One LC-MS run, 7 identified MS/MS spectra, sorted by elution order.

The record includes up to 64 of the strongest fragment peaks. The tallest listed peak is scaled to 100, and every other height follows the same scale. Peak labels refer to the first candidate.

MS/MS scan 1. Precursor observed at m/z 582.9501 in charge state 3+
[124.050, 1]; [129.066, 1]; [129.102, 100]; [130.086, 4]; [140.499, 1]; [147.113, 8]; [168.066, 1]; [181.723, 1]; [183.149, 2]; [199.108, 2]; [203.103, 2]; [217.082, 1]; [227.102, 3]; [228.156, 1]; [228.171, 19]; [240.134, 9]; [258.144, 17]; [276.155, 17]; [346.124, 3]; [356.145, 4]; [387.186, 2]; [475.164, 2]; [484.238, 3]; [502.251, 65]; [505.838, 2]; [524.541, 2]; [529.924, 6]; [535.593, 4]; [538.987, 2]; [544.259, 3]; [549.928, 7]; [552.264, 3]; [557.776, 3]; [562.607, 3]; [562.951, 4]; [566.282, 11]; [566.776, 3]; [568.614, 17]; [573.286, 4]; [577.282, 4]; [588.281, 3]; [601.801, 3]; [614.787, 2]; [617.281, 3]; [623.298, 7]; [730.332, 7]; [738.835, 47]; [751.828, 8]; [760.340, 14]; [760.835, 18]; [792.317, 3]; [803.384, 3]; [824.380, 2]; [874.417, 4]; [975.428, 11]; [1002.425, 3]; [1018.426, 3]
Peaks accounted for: 147.113 [y1+ +K], 276.155 [y2+ +E], 203.103 [y3++ +E], 502.251 [y4+ +P], 617.281 [y5+ +D], 874.417 [y7+ +EK], 566.282 [y9++ +EK], 738.835 [y12++ +TED], 535.593 [y13+++ +K], 623.298 [b10++], 129.102 [y1-H2O+], 130.086 [y1-NH3+], 258.144 [y2-H2O+], 387.186 [y3-H2O+], 730.332 [y12-NH3++], 484.238 [b4-NH3+], 614.787 [b10-NH3++], 577.282 [prec-NH3+++], 199.108 [int PE-CO], 227.102 [int PE], 346.124 [int TED], 356.145 [int PEE]
Likeliest peptide: [Carbamyl]-VKTEDEKEKDPEEK [98%]

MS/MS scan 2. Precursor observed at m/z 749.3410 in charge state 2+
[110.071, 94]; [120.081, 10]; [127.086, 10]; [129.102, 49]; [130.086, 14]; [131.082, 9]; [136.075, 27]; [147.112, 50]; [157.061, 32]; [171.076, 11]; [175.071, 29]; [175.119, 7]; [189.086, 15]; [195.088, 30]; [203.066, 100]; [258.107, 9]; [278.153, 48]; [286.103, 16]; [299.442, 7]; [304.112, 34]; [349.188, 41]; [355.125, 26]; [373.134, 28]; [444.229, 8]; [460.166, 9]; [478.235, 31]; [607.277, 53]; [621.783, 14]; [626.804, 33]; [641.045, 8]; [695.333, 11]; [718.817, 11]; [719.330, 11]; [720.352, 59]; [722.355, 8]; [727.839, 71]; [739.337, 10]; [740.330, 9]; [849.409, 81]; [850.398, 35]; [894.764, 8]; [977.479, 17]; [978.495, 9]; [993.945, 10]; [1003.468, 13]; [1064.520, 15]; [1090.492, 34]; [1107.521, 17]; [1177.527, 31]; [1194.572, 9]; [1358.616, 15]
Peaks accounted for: 147.112 [y1+ +K], 278.153 [y2+ +M], 349.188 [y3+ +A], 478.235 [y4+ +E], 607.277 [y5+ +E], 720.352 [y6+ +I], 849.409 [y7+ +E], 1107.521 [y9+ +SK[Carbamyl]], 1194.572 [y10+ +S], 203.066 [b2+ +SD], 304.112 [b3+ +T], 129.102 [y1-H2O+], 130.086 [y1-NH3+], 1003.468 [y8-NH3+], 1090.492 [y9-NH3+], 1177.527 [y10-NH3+], 286.103 [b3-H2O+], 373.134 [b4-H2O+], 460.166 [b5-H2O+], 175.071 [a2+], 740.330 [prec-H2O++], 171.076 [int TS-H2O], 189.086 [int TS]
Likeliest peptide: SDTSSK[Carbamyl]EIEEAMK [98%]

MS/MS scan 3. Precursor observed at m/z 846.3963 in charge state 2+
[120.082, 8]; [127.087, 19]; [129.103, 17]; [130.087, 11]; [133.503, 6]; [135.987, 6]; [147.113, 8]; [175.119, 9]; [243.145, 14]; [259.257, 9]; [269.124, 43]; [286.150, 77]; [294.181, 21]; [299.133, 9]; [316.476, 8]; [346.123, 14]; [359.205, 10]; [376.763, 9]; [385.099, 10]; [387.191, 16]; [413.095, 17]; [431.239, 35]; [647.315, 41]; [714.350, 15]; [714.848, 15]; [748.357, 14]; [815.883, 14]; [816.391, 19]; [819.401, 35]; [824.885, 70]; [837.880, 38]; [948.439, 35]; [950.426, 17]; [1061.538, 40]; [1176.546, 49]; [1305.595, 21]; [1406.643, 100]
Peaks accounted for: 147.113 [y1+ +K], 294.181 [y2+ +F], 431.239 [y3+ +H], 647.315 [y5+ +SE], 748.357 [y6+ +T], 819.401 [y7+ +A], 948.439 [y8+ +E], 1061.538 [y9+ +L], 1176.546 [y10+ +D], 1305.595 [y11+ +E], 1406.643 [y12+ +T], 286.150 [b2+ +[Carbamyl]-NK], 129.103 [y1-H2O+], 130.087 [y1-NH3+], 269.124 [b2-NH3+], 359.205 [a3+], 837.880 [prec-NH3++], 346.123 [int TED], 120.082 [imm F]
Likeliest peptide: [Carbamyl]-NKTEDLEATSEHFK [99%]

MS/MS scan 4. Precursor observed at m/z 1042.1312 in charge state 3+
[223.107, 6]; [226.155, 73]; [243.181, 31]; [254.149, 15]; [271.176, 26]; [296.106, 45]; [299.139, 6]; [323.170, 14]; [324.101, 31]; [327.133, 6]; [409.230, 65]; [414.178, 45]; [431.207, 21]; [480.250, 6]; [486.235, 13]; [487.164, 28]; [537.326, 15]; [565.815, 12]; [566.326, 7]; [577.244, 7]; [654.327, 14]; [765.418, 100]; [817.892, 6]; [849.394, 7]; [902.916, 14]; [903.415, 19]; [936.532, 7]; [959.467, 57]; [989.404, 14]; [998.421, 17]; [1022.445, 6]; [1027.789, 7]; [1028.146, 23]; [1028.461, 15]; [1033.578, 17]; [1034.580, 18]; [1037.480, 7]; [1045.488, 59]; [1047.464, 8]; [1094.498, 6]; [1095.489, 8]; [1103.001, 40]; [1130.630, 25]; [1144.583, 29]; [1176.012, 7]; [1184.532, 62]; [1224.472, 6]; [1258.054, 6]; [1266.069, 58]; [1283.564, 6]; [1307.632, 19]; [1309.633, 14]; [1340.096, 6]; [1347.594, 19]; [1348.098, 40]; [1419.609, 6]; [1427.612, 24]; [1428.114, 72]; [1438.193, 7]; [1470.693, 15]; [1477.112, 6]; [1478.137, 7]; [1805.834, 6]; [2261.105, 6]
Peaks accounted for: 409.230 [y3+ +PHR], 537.326 [y4+ +K], 765.418 [y6+ +PM], 480.250 [y8++ +GH], 1144.583 [y10+ +GQ], 1307.632 [y11+ +Y], 654.327 [y11++], 1470.693 [y12+ +Y], 902.916 [y15++ +GNY], 959.467 [y16++ +I], 1045.488 [y18++ +GD], 1103.001 [y19++ +D], 1184.532 [y20++ +Y], 1266.069 [y21++ +Y], 1347.594 [y22++ +Y], 1427.612 [y23++ +C[Carbamidomethyl]], 271.176 [b2+ +[Carbamyl]-KV], 431.207 [b3+ +C[Carbamidomethyl]], 1094.498 [y19-NH3++], 1176.012 [y20-NH3++], 254.149 [b2-NH3+], 414.178 [b3-NH3+], 577.244 [b4-NH3+], 243.181 [a2+], 226.155 [int KP], 296.106 [int C[Carbamidomethyl]Y-CO], 299.139 [int YY-CO], 324.101 [int C[Carbamidomethyl]Y], 327.133 [int YY], 487.164 [int C[Carbamidomethyl]YY], 903.415 [y15++ isotope], 1348.098 [y22++ isotope], 1428.114 [y23++ isotope]
Likeliest peptide: [Carbamyl]-KVC[Carbamidomethyl]YYYDGDIGNYYYGQGHPMKPHR [99%]

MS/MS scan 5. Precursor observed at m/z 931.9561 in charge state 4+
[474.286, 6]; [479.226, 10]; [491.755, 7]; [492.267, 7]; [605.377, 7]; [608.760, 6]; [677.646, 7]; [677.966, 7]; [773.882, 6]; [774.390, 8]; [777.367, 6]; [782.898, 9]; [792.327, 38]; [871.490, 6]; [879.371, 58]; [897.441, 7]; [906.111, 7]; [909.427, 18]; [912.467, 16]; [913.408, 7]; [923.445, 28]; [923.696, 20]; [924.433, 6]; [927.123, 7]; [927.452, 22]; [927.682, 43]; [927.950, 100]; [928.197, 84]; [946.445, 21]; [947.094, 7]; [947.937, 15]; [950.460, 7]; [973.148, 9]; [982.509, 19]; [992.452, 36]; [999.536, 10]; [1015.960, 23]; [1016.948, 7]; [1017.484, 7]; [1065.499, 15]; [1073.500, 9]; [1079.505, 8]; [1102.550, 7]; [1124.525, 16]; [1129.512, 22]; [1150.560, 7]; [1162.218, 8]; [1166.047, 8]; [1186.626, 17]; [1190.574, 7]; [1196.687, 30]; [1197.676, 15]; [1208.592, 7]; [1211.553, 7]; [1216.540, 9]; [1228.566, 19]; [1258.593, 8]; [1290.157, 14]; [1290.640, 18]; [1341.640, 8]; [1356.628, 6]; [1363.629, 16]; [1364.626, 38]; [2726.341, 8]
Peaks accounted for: 792.327 [y6+], 879.371 [y7+ +S], 992.452 [y8+ +L], 1129.512 [y9+ +H], 1216.540 [y10+ +S], 1015.960 [y17++], 677.646 [y17+++], 777.367 [y20+++ +SVI], 1363.629 [y25++], 909.427 [y25+++], 605.377 [b5+], 999.536 [b8+ +EHQ], 474.286 [b4-H2O+], 982.509 [b8-NH3+], 491.755 [b8-NH3++], 782.898 [b15-NH3++], 927.452 [prec-H2O++++]
Likeliest peptide: QLIHIEHQPNGGASVIHAYSNELSHLSPMEMER [90%]

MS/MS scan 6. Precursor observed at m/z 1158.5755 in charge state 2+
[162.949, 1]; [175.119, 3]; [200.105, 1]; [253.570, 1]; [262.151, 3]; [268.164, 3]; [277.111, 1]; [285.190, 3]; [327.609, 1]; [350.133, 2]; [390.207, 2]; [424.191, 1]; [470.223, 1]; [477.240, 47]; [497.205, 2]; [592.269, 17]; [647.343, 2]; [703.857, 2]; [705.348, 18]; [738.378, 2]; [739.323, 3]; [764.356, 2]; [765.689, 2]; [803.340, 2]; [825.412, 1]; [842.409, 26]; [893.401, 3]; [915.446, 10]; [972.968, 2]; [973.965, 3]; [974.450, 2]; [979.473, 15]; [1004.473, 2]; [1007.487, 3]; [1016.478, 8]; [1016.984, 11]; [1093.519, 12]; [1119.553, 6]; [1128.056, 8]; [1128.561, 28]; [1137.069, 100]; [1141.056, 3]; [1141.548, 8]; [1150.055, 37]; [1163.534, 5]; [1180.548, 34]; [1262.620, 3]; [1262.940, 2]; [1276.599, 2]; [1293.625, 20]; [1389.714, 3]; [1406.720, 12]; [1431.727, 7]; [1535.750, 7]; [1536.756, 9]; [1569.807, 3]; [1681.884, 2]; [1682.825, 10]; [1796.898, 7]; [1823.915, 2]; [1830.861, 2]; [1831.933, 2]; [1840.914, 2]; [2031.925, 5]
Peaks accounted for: 175.119 [y1+ +R], 262.151 [y2+ +S], 390.207 [y3+ +Q], 477.240 [y4+ +S], 592.269 [y5+ +D], 705.348 [y6+ +L], 842.409 [y7+ +H], 979.473 [y8+ +H], 1093.519 [y9+ +N], 1180.548 [y10+ +S], 1293.625 [y11+ +L], 1406.720 [y12+ +L], 703.857 [y12++], 1535.750 [y13+ +E], 1682.825 [y14+ +F], 915.446 [y15++ +F], 972.968 [y16++ +D], 2031.925 [y17+ +S], 1016.478 [y17++], 285.190 [b2+ +[Carbamyl]-IK], 1163.534 [y10-NH3+], 1276.599 [y11-NH3+], 1007.487 [y17-H2O++], 268.164 [b2-NH3+], 470.223 [b4-NH3+], 764.356 [b6-NH3+], 893.401 [b7-NH3+], 1119.553 [b9-NH3+], 1150.055 [prec-NH3++], 350.133 [int SDF], 497.205 [int SDFF], 1016.984 [y17++ isotope], 1536.756 [y13+ isotope]
Likeliest peptide: [Carbamyl]-IKSDFFELLSNHHLDSQSR [99%]

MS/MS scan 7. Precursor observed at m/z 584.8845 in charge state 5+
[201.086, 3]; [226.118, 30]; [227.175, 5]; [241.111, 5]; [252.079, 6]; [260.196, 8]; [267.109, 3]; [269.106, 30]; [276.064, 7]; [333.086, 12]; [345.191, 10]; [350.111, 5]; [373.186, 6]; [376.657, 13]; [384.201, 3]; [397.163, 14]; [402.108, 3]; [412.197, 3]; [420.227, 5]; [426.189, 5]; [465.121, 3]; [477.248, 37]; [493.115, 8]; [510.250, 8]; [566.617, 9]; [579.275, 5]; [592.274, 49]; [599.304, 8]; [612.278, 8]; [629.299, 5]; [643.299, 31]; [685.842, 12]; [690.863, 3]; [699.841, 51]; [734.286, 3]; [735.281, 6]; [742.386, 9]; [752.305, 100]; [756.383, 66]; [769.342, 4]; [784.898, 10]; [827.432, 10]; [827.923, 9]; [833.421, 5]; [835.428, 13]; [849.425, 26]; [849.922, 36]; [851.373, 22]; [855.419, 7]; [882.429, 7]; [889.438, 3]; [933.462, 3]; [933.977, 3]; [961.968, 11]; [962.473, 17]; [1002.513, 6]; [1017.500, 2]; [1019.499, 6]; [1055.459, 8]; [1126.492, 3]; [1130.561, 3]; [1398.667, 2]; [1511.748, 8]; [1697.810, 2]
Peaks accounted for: 260.196 [y2+ +LK], 420.227 [y3+ +C[Carbamidomethyl]], 477.248 [y4+ +G], 592.274 [y5+ +D], 752.305 [y6+ +C[Carbamidomethyl]], 376.657 [y6++], 851.373 [y7+ +V], 426.189 [y7++], 1055.459 [y9+ +GF], 1126.492 [y10+ +A], 612.278 [y11++ +P], 269.106 [b2+ +MH], 397.163 [b3+ +Q], 510.250 [b4+ +I], 769.342 [b6+ +C[Carbamidomethyl]V], 882.429 [b7+ +L], 1019.499 [b8+ +H], 643.299 [b10++ +HE], 1398.667 [b11+ +I], 699.841 [b11++], 1511.748 [b12+ +I], 756.383 [b12++], 1697.810 [b13+ +W], 849.425 [b13++], 566.617 [b13+++], 933.462 [b15++ +PA], 961.968 [b16++ +G], 734.286 [y6-H2O+], 735.281 [y6-NH3+], 889.438 [b14-NH3++], 241.111 [a2+], 226.118 [int PAG], 227.175 [int II], 267.109 [int HE], 276.064 [int C[Carbamidomethyl]D], 333.086 [int C[Carbamidomethyl]DG], 373.186 [int PAGF], 412.197 [int WPAG], 493.115 [int C[Carbamidomethyl]DGC[Carbamidomethyl]], 849.922 [b13++ isotope], 962.473 [b16++ isotope]
Likeliest peptide: MHQIC[Carbamidomethyl]VLHHEIIWPAGFVC[Carbamidomethyl]DGC[Carbamidomethyl]LK [99%]

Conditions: The sample analysed here came from Homo sapiens. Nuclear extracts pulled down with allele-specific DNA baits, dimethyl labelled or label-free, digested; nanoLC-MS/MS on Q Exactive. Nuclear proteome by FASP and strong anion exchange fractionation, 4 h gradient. Sample conditions: strain: LoVo. Digestion enzyme: trypsin. Tandem mass spectra were obtained by HCD.